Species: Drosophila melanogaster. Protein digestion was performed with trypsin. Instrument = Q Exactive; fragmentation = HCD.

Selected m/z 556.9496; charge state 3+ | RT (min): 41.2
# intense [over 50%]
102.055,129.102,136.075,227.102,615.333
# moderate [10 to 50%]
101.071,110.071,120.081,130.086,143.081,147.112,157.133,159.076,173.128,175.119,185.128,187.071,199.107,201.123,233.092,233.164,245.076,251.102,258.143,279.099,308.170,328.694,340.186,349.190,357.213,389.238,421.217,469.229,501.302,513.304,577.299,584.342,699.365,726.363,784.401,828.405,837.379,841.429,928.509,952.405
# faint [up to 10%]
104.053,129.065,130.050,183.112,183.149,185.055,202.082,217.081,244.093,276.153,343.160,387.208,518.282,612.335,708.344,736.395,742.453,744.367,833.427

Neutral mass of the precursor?
That works out to 1667.827 Da: (m/z − 1.00728) × 3.

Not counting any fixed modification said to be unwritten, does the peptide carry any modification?
Modifications to report: none.

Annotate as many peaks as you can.
- y(1) +K, 147.112
- y(2) +E, 276.153
- y(3) +L, 389.238
- y(4) +E, 518.282
- y(5) +P, 615.333
- y(5)++, 308.170
- y(7) +PE, 841.429
- y(7)++, 421.217
- b(3) +KLD, 357.213
- b(5) +VG, 513.304
- b(6) +A, 584.342
- b(7) +D, 699.365
- b(8) +E, 828.405
- y(1)-H2O, 129.102
- y(1)-NH3, 130.086
- y(2)-H2O, 258.143
- y(6)-H2O, 726.363
- b(3)-NH3, 340.186
- int(GAD), 244.093
- int(DVGA), 343.160
- int(EPEL), 469.229
- imm E, 102.055

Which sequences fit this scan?
KLDVGADEPEPELEK
Chance of being right: 99%

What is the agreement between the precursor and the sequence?
Error in ppm: +0.9 (calculated m/z 556.9491).

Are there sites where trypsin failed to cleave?
The number of missed sites is 1: after K1.

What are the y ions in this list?
y1, y2, y3, y4, y5 and y7.